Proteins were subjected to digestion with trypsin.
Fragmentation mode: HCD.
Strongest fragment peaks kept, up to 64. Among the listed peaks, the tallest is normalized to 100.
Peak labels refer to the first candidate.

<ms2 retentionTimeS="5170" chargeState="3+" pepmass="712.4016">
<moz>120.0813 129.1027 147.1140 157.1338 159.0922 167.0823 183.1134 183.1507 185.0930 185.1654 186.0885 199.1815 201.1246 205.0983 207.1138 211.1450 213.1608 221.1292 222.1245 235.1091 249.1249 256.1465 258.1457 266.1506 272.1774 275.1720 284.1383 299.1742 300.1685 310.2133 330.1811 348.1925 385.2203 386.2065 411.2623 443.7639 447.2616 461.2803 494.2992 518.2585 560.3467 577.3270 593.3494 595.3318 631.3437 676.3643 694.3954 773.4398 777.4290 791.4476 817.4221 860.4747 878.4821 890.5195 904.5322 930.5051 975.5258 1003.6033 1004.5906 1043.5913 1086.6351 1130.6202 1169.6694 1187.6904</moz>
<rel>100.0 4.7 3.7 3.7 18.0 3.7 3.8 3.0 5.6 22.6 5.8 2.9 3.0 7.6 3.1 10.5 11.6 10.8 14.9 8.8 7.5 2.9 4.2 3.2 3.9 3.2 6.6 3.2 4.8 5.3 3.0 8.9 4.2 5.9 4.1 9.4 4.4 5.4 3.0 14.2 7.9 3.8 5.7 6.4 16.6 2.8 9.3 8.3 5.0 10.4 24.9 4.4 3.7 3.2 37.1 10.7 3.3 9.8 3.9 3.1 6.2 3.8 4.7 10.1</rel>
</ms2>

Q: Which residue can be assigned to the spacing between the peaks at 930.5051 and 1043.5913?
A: That is a gap of 113.0862, so it matches leucine or isoleucine (L/I) (residue mass 113.0841).

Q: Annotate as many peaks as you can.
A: {"imm F": 120.0813, "y(1)-H2O": 129.1027, "y(1)": 147.1140, "imm W": 159.0922, "SL-H2O internal": 183.1134, "a(2)": 185.1654, "GQ internal": 186.0885, "SL internal": 201.1246, "SF-CO internal": 207.1138, "b(2)": 213.1608, "SF internal": 235.1091, "y(2)-NH3": 258.1457, "y(2)": 275.1720, "IGQ internal": 299.1742, "SFL-H2O internal": 330.1811, "SFL internal": 348.1925, "y(3)-H2O": 385.2203, "y(3)-NH3": 386.2065, "b(4)": 447.2616, "SFLI internal": 461.2803, "y(4)": 518.2585, "b(5)": 560.3467, "y(5)": 631.3437, "y(6)": 817.4221, "y(7)": 930.5051, "y(8)": 1043.5913, "y(9)": 1130.6202, "b(11)-H2O": 1187.6904}

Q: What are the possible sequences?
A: IVSFLIGQFSLLWIDQQK
Assignment confidence: 99%